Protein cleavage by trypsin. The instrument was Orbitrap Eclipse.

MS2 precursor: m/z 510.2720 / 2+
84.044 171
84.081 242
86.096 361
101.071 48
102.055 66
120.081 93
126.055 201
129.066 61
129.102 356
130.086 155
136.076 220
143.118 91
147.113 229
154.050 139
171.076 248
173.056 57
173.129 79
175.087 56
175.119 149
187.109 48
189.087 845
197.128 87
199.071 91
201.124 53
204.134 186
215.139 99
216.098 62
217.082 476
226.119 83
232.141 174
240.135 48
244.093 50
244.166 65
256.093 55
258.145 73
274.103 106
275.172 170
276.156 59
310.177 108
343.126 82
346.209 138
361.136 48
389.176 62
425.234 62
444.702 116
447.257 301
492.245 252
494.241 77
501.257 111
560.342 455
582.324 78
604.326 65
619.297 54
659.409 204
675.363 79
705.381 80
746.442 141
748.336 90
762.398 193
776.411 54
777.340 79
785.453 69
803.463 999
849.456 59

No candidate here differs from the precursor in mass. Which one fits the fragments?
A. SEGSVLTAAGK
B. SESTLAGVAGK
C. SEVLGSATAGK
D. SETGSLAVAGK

(A)
Matched fragment ions of the b and y series: 12 for A, 5 for B, 6 for C and 5 for D.

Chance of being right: 99%
Peak identities: Imm-E-H2O 84.044 | Imm-K-NH3 84.081 | Imm-L/I 86.096 | int AG-CO 101.071 | Imm-E 102.055 | int AG 129.066 | y1-H2O 129.102 | y1-NH3 130.086 | y1 147.113 | y2-NH3 187.109 | a2 189.087 | int LT-H2O 197.128 | b2-H2O 199.071 | y2 204.134 | int LT 215.139 | b2 217.082 | b3-H2O 256.093 | y3-NH3 258.145 | b3 274.103 | y3 275.172 | b4-H2O 343.126 | y4 346.209 | b4 361.136 | y5 447.257 | y6 560.342 | y7 659.409 | y8 746.442 | y9-H2O 785.453 | y9 803.463